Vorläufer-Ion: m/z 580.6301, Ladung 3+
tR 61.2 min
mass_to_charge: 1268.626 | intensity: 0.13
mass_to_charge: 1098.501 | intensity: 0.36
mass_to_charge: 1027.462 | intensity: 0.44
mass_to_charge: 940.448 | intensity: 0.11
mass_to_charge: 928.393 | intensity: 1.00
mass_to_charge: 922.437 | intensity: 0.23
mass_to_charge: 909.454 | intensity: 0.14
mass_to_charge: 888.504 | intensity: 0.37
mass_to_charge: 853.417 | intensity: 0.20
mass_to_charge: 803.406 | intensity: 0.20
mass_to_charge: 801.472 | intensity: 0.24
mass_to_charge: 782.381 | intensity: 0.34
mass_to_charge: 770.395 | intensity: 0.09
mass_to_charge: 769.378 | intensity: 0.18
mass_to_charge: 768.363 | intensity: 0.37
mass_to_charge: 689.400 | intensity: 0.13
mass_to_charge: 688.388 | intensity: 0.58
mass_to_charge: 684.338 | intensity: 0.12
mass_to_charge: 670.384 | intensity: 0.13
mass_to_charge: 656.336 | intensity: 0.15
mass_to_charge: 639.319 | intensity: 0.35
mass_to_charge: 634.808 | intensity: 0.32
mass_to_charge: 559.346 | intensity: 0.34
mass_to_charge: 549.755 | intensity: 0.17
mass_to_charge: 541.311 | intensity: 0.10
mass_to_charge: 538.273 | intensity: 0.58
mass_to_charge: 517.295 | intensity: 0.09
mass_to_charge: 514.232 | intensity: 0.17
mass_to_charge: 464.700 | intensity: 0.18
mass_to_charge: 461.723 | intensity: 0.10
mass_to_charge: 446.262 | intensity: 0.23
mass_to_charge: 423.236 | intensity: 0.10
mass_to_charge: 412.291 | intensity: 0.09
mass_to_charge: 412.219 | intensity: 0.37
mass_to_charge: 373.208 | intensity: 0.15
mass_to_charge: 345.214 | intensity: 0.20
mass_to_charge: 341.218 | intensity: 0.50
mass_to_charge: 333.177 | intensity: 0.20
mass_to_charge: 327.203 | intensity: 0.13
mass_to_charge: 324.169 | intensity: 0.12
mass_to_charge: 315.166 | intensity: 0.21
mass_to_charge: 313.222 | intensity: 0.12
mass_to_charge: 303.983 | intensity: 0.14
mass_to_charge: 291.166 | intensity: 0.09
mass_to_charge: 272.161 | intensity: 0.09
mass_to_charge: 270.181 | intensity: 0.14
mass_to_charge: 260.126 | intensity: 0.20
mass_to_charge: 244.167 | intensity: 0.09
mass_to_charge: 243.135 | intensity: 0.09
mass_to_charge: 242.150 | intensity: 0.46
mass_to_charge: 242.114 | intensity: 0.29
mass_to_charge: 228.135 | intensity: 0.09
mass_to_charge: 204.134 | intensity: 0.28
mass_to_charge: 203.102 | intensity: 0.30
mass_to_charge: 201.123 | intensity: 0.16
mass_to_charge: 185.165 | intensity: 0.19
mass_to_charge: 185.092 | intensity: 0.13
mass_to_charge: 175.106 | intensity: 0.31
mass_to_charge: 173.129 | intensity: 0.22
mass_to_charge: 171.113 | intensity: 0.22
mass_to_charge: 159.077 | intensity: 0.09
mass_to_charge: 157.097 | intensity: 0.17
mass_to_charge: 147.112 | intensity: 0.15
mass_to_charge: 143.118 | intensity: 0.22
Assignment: TTGLVGLAVC(+57.02)ETPHER, probability 99%
Modifications: carbamidomethylation on C10 | Error: +0.7 ppm | Explained intensity: 48% | Cleavages seen: 10 of 15 | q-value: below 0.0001 | Protein: NADH dehydrogenase [ubiquinone] 1 alpha subcomplex subunit 5 (NDUFA5, P23935) | Protein positions: 8-23 | Organism: Bos taurus | Observed mass: 1738.868 Da | Order taken from the database: G6-L7, P13-R16
Labelled peaks: 175.11 [a2]; 185.09 [b2-H2O]; 203.10 [b2]; 242.11 [b3-H2O]; 242.15 [int(GLA)]; 260.13 [b3]; 270.18 [int(GLV)]; 272.16 [int(TGL)]; 327.20 [int(GLVG)]; 341.22 [int(VGLA)]; 345.21 [a4]; 373.21 [b4]; 464.70 [y7²⁺]; 514.23 [y8²⁺]; 538.27 [y4]; 549.76 [y9²⁺]; 634.81 [y11²⁺]; 639.32 [y5]; 684.34 [y12²⁺]; 768.36 [y6]; 928.39 [y7]; 1027.46 [y8]; 1098.50 [y9]
Probable co-eluting peptide: VSHVSTGGGASLELLEGK/3 at m/z 580.98, with 147.11 [y1]; 204.13 [y2]; 324.17 [b3]; 333.18 [y3]; 423.24 [b4]; 446.26 [y4]; 559.35 [y5]; 688.39 [y6]; 782.38 [b9]; 801.47 [y7]; 853.42 [b10]; 888.50 [y8]; 940.45 [b11]

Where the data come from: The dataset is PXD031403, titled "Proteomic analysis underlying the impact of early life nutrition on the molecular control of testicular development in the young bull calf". This one is from Bos taurus. Sample conditions: material: testes parenchyma. Proteins were cut into peptides with trypsin. MS2 spectra: HCD, acquired on Q Exactive.